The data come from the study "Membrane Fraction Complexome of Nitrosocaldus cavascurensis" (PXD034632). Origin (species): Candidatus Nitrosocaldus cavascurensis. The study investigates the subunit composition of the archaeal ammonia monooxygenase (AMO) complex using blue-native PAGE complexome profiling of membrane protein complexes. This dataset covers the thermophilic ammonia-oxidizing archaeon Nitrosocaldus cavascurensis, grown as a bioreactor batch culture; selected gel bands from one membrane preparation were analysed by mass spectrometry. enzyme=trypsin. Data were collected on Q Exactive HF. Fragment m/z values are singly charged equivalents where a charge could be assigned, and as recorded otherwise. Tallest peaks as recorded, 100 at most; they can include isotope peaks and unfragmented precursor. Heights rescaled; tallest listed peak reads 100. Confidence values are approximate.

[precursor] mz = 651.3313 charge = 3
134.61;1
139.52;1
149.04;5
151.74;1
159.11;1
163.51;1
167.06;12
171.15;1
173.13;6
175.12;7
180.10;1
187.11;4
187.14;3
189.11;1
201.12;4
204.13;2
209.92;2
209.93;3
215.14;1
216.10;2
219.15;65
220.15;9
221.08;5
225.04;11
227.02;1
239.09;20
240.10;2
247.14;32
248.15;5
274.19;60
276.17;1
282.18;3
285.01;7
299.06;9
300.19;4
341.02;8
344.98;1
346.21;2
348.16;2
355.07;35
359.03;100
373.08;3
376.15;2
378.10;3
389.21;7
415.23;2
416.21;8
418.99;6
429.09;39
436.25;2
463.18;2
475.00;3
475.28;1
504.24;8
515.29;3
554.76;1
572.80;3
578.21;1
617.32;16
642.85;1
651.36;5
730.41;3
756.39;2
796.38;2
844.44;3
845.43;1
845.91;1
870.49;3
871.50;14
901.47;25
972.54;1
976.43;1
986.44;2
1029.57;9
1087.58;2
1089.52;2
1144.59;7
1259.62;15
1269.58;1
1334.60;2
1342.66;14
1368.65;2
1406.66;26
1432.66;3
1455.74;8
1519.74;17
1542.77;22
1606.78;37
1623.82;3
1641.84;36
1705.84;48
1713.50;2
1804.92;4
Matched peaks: 159.11: internal VS-CO; 173.13: internal SI-CO; 175.12: y1; 187.11: internal VS; 201.12: internal SI; 219.15: a2; 220.15: a2 M+1; 247.14: b2; 248.15: b2 M+1; 274.19: y2; 282.18: internal VSI-H2O; 300.19: internal VSI; 346.21: b3; 348.16: internal SIM[Oxidation]; 376.15: internal IM[Oxidation]D; 378.10: internal M[Oxidation]DD; 389.21: y3; 415.23: b4-H2O; 463.18: internal SIM[Oxidation]D; 504.24: y4; 515.29: y9 2+; 572.80: y10 2+; 617.32: y5; 730.41: y6; 901.47: y8; 1029.57: y9; 1144.59: y10; 1259.62: y11; 1342.66: y12-CH4SO; 1406.66: y12; 1455.74: y13-CH4SO; 1519.74: y13; 1542.77: y14-CH4SO; 1606.78: y14; 1641.84: y15-CH4SO; 1705.84: y15; 1804.92: y16
Candidate sequences:
1) FVVSIM[Oxidation]DDKGNILDDVR: very high
Elemental formula: C84H138N22O29S
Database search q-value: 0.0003
Source protein: Peptide/opine/nickel ABC uptake transporter, substrate-binding protein (NCAV_0776, A0A2K5AQR5)
Species: Candidatus Nitrosocaldus
Observed mass: 1950.972 Da
Order not shown by the fragments: G10-N11